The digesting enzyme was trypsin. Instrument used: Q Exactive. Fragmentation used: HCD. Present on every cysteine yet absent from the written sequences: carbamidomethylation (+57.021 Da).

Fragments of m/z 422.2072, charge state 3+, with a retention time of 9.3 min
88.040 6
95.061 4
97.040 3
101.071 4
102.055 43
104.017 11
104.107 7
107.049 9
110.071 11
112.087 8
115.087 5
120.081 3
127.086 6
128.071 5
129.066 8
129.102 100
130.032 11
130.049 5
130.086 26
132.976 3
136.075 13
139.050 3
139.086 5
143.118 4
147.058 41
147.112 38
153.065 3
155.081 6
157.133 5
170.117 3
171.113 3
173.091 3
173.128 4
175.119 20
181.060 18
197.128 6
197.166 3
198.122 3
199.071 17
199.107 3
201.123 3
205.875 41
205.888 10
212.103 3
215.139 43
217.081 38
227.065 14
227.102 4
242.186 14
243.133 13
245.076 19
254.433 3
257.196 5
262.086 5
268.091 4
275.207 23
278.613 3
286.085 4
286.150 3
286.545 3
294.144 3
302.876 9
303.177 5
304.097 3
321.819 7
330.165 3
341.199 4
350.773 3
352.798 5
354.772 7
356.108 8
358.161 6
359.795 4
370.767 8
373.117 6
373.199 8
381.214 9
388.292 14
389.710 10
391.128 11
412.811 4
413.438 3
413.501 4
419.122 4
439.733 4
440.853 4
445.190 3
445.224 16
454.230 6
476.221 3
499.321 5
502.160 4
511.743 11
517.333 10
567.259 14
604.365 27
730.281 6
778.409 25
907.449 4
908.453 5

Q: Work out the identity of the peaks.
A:
88.040 → Imm-D
102.055 → Imm-E
129.102 → y1-H2O
130.086 → y1-NH3
147.112 → y1
215.139 → a2
243.133 → b2
257.196 → y2-H2O
275.207 → y2
330.165 → a3
358.161 → b3
373.117 → internal-ECT-H2O
388.292 → y3
389.710 → y6²⁺
391.128 → internal-ECT
445.224 → y7-H2O²⁺
454.230 → y7²⁺
499.321 → y4-H2O
511.743 → y8²⁺
517.333 → y4
567.259 → y9-H2O²⁺
778.409 → y6
907.449 → y7

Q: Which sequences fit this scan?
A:
1) LEDECTELKK [0.99]

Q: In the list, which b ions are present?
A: b2 and b3.

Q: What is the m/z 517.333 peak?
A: The signal at m/z 517.333 is annotated y4: the last 4 residues (ELKK), charge 1+.